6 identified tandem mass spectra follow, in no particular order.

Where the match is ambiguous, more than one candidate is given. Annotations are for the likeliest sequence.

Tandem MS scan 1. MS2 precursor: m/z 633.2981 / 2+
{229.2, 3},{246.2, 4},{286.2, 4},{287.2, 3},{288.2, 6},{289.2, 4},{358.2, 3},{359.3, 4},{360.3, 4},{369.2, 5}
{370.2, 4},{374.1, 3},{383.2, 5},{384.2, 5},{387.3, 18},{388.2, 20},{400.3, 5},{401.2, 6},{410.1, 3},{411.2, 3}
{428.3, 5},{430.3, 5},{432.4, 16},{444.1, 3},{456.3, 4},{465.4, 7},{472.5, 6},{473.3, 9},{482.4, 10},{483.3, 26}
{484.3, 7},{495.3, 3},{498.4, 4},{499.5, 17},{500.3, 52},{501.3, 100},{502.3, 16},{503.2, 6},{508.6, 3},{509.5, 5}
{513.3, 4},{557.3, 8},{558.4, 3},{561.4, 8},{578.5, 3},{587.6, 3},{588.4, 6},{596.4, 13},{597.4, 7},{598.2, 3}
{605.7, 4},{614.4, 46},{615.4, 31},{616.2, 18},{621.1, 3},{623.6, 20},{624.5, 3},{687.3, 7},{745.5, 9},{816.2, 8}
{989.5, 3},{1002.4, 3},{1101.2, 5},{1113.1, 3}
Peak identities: {"y4": 432.4, "y7": 745.5, "y5": 561.4, "y2": 246.2, "b9-H2O": 1002.4, "y2-NH3": 229.2, "y9": 989.5, "y3-NH3": 358.2, "b3-H2O": 374.1}
Interpretation: EFDEIAEGEVK [99%]

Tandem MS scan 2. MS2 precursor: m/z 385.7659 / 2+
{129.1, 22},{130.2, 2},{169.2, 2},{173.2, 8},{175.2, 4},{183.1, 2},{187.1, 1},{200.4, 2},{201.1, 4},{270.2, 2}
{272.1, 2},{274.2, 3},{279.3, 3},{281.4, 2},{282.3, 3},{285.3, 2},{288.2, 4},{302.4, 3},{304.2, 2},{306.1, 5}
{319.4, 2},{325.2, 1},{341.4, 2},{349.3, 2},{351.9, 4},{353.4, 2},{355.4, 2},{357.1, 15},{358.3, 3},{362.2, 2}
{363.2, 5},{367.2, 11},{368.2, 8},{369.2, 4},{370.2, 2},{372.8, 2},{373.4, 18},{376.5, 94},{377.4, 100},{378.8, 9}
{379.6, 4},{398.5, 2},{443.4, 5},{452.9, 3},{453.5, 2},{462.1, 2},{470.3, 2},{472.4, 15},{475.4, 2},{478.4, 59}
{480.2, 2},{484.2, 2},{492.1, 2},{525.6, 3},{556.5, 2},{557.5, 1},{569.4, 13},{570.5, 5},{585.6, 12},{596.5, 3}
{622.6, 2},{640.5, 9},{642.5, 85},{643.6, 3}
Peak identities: {"parent-H2O++": 376.5, "y6": 642.5, "y3": 373.4, "y4": 472.4, "y5": 585.6, "y1": 175.2, "b6": 596.5, "b3-NH3": 282.3, "y6 isotope": 643.6, "y2": 274.2, "b4": 398.5}
Interpretation: KGIVVVR [99%]

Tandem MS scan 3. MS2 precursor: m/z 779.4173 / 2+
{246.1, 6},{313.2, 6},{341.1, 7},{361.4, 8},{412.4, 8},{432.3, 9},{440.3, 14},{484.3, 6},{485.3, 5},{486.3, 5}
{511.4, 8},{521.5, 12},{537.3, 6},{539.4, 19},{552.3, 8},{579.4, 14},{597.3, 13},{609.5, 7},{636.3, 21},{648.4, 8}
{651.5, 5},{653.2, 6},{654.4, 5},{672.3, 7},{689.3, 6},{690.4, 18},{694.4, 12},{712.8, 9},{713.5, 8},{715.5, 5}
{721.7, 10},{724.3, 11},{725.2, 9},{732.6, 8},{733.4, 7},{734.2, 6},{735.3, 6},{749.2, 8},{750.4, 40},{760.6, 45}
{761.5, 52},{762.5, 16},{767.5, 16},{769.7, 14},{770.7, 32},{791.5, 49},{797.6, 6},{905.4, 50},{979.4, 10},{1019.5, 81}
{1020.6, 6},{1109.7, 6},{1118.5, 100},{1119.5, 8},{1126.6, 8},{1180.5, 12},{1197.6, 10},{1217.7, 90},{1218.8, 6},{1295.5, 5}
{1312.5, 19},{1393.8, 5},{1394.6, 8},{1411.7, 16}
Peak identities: {"y10": 1118.5, "y11": 1217.7, "y9": 1019.5, "y8": 905.4, "y7": 791.5, "b8-NH3": 750.4, "parent-H2O++": 770.7, "b7-NH3": 636.3, "b6": 539.4, "b14": 1411.7, "b8": 767.5, "b5": 440.3, "y5": 579.4, "b12-NH3": 1180.5, "y6": 694.4, "b10": 979.4, "b12": 1197.6, "y4": 432.3, "y3": 361.4, "b11": 1126.6, "a6": 511.4, "y10 isotope": 1119.5, "b14-NH3": 1394.6, "a5": 412.4, "b4": 341.1, "y11++": 609.5, "y9 isotope": 1020.6, "y11 isotope": 1218.8, "y2": 246.1, "a4": 313.2, "b14-H2O": 1393.8}
Interpretation: GIGIVVNNPDFADVK [99%]

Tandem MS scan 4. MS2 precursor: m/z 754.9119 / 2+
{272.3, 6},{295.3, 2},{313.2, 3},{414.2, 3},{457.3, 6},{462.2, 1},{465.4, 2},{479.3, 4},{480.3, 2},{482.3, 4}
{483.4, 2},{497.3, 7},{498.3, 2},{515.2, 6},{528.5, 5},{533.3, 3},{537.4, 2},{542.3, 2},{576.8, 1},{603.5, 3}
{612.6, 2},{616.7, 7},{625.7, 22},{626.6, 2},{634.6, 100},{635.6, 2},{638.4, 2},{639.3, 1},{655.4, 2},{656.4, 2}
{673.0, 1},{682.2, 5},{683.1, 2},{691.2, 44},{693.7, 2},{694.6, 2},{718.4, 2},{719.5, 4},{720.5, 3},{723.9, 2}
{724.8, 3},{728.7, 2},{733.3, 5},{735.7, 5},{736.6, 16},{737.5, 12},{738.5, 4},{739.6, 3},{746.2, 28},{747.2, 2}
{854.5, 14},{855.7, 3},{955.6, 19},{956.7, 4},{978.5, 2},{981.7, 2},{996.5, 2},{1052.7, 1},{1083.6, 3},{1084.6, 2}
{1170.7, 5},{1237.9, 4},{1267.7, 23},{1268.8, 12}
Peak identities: {"y12++": 634.6, "y13++": 691.2, "parent-H2O++": 746.2, "y12": 1267.7, "y12-H2O++": 625.7, "y9": 955.6, "y7-NH3": 736.6, "y8": 854.5, "y12 isotope": 1268.8, "y2": 272.3, "y4": 457.3, "y5": 528.5, "y11": 1170.7, "b12": 1237.9, "y9 isotope": 956.7, "y8 isotope": 855.7, "y10-H2O++": 533.3, "y10": 1083.6, "b6": 655.4, "y6": 656.4, "b9": 981.7, "y10 isotope": 1084.6, "b10": 1052.7}
Interpretation: KLPSQTTPQAGQPR [99%]

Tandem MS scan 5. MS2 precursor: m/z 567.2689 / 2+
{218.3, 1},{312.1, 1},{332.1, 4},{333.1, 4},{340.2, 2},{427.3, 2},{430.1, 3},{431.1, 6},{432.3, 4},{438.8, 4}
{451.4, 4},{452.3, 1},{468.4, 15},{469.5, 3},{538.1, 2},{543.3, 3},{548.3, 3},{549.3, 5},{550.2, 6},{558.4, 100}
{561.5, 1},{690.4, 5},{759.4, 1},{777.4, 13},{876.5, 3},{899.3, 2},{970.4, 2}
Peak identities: {"parent-H2O++": 558.4, "y7": 777.4, "y6": 690.4, "y8++": 438.8, "y4": 432.3, "y8": 876.5, "y5-H2O": 543.3, "b3-NH3": 340.2, "b4-NH3": 427.3, "b9-NH3": 970.4, "y7-H2O": 759.4, "y2": 218.3}
Interpretation: QEVSEEDVAK [99%]

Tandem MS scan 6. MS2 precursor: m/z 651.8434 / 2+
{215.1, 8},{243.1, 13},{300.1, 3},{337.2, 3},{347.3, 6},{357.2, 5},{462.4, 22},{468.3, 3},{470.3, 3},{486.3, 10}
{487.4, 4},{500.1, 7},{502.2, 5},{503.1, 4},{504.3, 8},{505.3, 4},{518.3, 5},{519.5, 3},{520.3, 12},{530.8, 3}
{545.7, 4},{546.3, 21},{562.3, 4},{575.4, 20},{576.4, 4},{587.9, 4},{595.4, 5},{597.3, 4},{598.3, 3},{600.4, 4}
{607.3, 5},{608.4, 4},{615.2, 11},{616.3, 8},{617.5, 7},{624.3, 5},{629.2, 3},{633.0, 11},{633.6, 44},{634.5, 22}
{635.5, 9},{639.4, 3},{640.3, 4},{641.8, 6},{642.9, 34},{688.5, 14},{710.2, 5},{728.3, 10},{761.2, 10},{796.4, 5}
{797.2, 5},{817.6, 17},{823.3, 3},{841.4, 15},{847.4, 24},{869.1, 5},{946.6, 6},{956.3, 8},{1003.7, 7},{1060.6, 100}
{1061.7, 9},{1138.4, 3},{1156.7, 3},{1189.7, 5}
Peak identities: {"y10": 1060.6, "parent-H2O++": 642.9, "y4": 462.4, "y5": 575.4, "y7": 817.6, "b8": 841.4, "y6": 688.5, "b2": 243.1, "b6": 615.2, "b7": 728.3, "b5": 486.3, "y10 isotope": 1061.7, "b9": 956.3, "a2": 215.1, "y9": 1003.7, "y8": 946.6, "y3": 347.3, "y11++": 595.4, "b4": 357.2, "y11": 1189.7, "b6-H2O": 597.3, "y5 isotope": 576.4, "b5 isotope": 487.4, "y10++": 530.8, "b5-H2O": 468.3, "b11": 1156.7, "b3": 300.1}
Interpretation: LEGGEEIIDTVK [99%]

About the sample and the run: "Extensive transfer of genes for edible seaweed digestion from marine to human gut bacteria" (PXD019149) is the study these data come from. This sample is of Bacteroides thetaiotaomicron origin. Bacteroides thetaiotaomicron strain 3731 was grown on seaweed-derived carrageenan or galactose as the sole carbon source, in triplicate. Soluble, secreted and membrane proteomes were enriched and analysed by LC-MS/MS to find proteins used in seaweed polysaccharide degradation. Enzyme used for proteolysis: trypsin. MS/MS acquired on LTQ Orbitrap Classic. Fragment masses are of low resolution, good to about 0.5 m/z.